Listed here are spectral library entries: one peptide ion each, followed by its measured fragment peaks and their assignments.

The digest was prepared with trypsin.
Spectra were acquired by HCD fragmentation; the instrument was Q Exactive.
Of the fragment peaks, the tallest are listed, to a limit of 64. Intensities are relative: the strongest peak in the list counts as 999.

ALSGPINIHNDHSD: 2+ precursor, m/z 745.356
110.072	293	Imm-H
127.087	70	GP-CO internal
129.102	90	?
147.113	44	?
155.081	116	GP internal
157.133	999	a2
183.149	248	PI-CO internal
185.128	495	b2
201.124	41	LS internal
204.134	52	?
211.144	64	PI internal
221.077	76	y2
225.098	54	HS internal
240.170	42	?
242.113	139	SGP internal
253.093	46	DH internal
254.149	47	b3-H2O
268.129	111	?
268.165	38	GPI internal
272.160	69	b3
311.171	96	b4-H2O
325.187	108	PIN internal
327.202	125	?
337.186	45	?
340.125	55	y3-H2O
358.135	143	y3
365.183	39	?
367.136	91	HND internal
381.213	73	?
382.208	39	GPIN internal
408.224	43	b5-H2O
426.234	41	b5
452.213	45	?
473.163	45	y4
476.199	60	y8++
504.197	39	HNDH internal
529.262	62	?
543.260	73	?
572.261	57	y10-H2O++
581.268	196	y10++
587.205	191	y5
594.263	45	?
600.773	45	y11-H2O++
609.778	216	y11++
644.289	87	y12-H2O++
644.788	116	y12-H2O++ M+1
653.294	253	y12++
681.392	131	?
706.253	81	y6-H2O
719.383	39	?
724.264	460	y6
736.845	49	precursor-NH3++
804.399	44	?
837.348	153	y7
933.378	46	y8-H2O
934.370	77	y8-NH3
948.453	41	?
951.391	318	y8
1064.477	54	y9
1144.508	40	y10-NH3
1161.529	140	y10
1218.548	102	y11
1288.557	44	y12-NH3
1305.581	227	y12
Chance of being right: 0.99

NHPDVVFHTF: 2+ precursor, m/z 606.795
84.081	30	?
86.097	108	?
93.045	19	?
101.071	21	?
110.072	922	Imm-H
120.081	152	Imm-F
129.102	45	?
136.076	26	?
145.097	20	?
147.113	32	?
157.133	29	?
159.091	22	?
162.066	22	?
165.077	34	?
166.061	65	?
166.086	48	y1
173.092	23	?
179.093	77	?
189.077	19	?
190.061	33	?
207.088	122	?
213.087	73	PD internal
217.072	61	?
218.056	32	?
224.114	193	a2
235.083	834	b2-NH3
235.118	34	HP internal
239.114	101	HT internal
249.123	22	y2-H2O
252.109	999	b2
257.140	28	FH-CO internal
267.134	96	y2
285.135	123	FH internal
312.155	95	PDV internal
384.205	22	VFH internal
386.182	184	y3-H2O
389.185	20	?
404.193	136	y3
411.224	65	PDVV internal
473.730	30	b8++
530.298	36	?
533.252	83	y4-H2O
540.769	22	y9-H2O++
551.261	38	y4
558.293	63	PDVVF internal
563.258	28	b5
589.273	25	?
598.287	21	?
645.301	21	b6-NH3
650.330	22	y5
662.326	68	b6
667.355	52	?
695.351	106	PDVVFH internal
731.388	21	y6-H2O
749.396	20	y6
750.396	21	?
778.387	33	?
781.400	26	a7
792.366	29	b7-NH3
796.398	56	?
809.393	137	b7
825.554	33	?
943.468	121	y8-H2O
961.477	144	y8
Chance of being right: 0.99

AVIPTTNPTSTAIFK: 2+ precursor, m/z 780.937
110.072	82	?
120.081	283	Imm-F
129.102	177	y1-H2O
130.086	82	y1-NH3
136.076	124	?
143.118	377	a2
147.113	174	y1
171.113	999	b2
175.119	62	?
181.061	58	?
181.097	107	PT-H2O internal
199.071	55	?
199.108	296	PT internal
201.124	57	?
211.144	49	IP internal
215.139	55	?
216.098	341	TN internal
219.113	68	?
239.175	102	?
243.134	54	?
244.093	80	?
245.077	59	?
282.145	155	PTT-H2O internal
284.197	138	b3
287.134	78	?
294.181	248	y2
300.155	70	PTT internal
302.098	55	?
351.167	56	?
366.181	62	?
369.177	48	?
373.135	55	?
391.194	49	?
396.188	78	?
414.198	205	PTTN internal
432.746	108	y8++
458.225	49	PTSTA internal
472.204	53	?
538.236	50	?
571.308	71	PTSTAI internal
579.350	56	y5
594.327	57	?
621.329	77	?
621.829	96	?
630.336	67	y12-H2O++
639.341	758	y12++
666.382	85	y6
695.884	118	y13++
747.363	166	?
846.426	117	?
853.404	61	?
864.483	777	y8
871.417	81	?
959.517	102	?
966.489	66	?
978.526	205	y9
982.508	64	?
984.502	153	?
1079.573	319	y10
1088.559	156	?
1180.623	203	y11
1191.599	55	?
1259.659	61	y12-H2O
1277.674	907	y12
Chance of being right: 0.99

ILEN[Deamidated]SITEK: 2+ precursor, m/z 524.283
74.061	33	Imm-T
84.045	26	Imm-E-H2O
84.081	79	Imm-K-NH3
86.097	999	Imm-L/I
87.056	17	?
101.071	30	?
102.055	34	Imm-E
110.071	17	?
115.087	21	?
120.081	32	?
128.107	12	?
129.102	145	y1-H2O
130.086	39	y1-NH3
136.076	48	?
143.081	24	?
143.118	22	?
147.113	81	y1
157.097	16	?
171.113	30	?
173.128	407	SI-CO internal
175.119	38	?
183.113	14	SI-H2O internal
185.128	19	?
185.165	22	?
199.180	332	a2
201.123	179	SI internal
214.118	23	?
215.139	29	IT internal
227.175	95	b2
231.097	14	TE internal
242.150	14	?
243.134	19	LE internal
258.145	17	y2-H2O
260.196	12	?
272.160	65	?
276.155	26	y2
314.098	15	?
317.193	21	?
325.187	12	?
343.197	19	?
357.702	16	?
377.203	82	y3
396.224	20	?
399.187	20	?
414.233	12	?
446.235	19	?
470.309	16	?
490.287	16	y4
510.219	14	?
517.273	80	?
528.229	18	?
534.302	14	?
577.318	53	y5
616.341	62	?
642.319	16	?
687.377	76	?
692.345	84	y6
752.419	12	?
755.402	12	?
758.415	69	?
803.377	68	y7-H2O
821.388	138	y7
829.452	194	?
934.472	54	y8
Chance of being right: 0.99

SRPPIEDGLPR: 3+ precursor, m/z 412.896
86.097	999	Imm-L/I
87.056	32	?
88.040	43	Imm-D
102.055	491	Imm-E
110.072	53	?
112.087	56	Imm-R-NH3
115.087	45	?
116.071	37	?
120.081	87	?
129.102	458	?
130.050	45	?
130.086	40	?
134.027	35	?
136.076	321	?
136.589	31	y2++
140.081	43	?
143.118	42	?
147.113	78	?
157.133	156	?
158.092	94	y1-NH3
175.119	513	y1
183.113	31	?
183.149	46	?
185.128	84	?
205.629	808	?
212.139	32	?
219.626	110	b4++
223.107	108	?
226.082	31	?
227.066	54	?
227.114	220	b2-NH3
233.095	308	?
242.186	63	?
244.092	37	?
244.140	290	b2
249.159	45	?
255.145	252	y2-NH3
261.090	64	?
262.171	125	?
271.176	44	?
272.171	406	y2
282.186	56	?
288.203	91	?
293.113	34	?
341.193	605	b3
351.166	37	?
359.206	86	?
359.240	623	?
369.176	32	?
442.277	381	y4
450.283	83	?
458.308	185	?
523.335	210	a5
547.307	37	?
551.330	208	b5
557.304	308	y5
563.366	190	?
587.352	34	?
668.336	150	y6-H2O
680.373	41	b6
686.347	249	y6
710.421	37	?
777.376	33	?
852.417	41	b8
Chance of being right: 0.99